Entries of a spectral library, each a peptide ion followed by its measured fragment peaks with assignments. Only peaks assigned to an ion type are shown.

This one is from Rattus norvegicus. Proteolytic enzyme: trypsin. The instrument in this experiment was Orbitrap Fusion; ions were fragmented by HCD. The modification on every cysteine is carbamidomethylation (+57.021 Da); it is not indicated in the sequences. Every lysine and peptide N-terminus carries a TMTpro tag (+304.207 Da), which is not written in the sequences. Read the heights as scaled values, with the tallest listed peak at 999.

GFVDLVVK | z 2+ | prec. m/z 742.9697
120.081   36 [F immonium]
229.118   29 [internal-DL]
305.214   228 [cleaved tag]
328.187   47 [internal-VDL]
334.241   35 [a1+]
362.171   45 [internal-FVD]
362.236   299 [b1+]
427.255   21 [internal-VDLV]
451.320   999 [y1+]
475.255   33 [internal-FVDL]
481.309   159 [a2+]
509.304   381 [b2+]
550.388   581 [y2+]
580.378   95 [a3+]
608.373   261 [b3+]
649.457   255 [y3+]
723.400   979 [b4+]
762.541   271 [y4+]
808.489   81 [a5+]
836.484   624 [b5+]
877.567   159 [y5+]
907.558   89 [a6+]
935.552   598 [b6+]
976.635   51 [y6+]
1034.621   247 [b7+]
Conf.: secure, 99%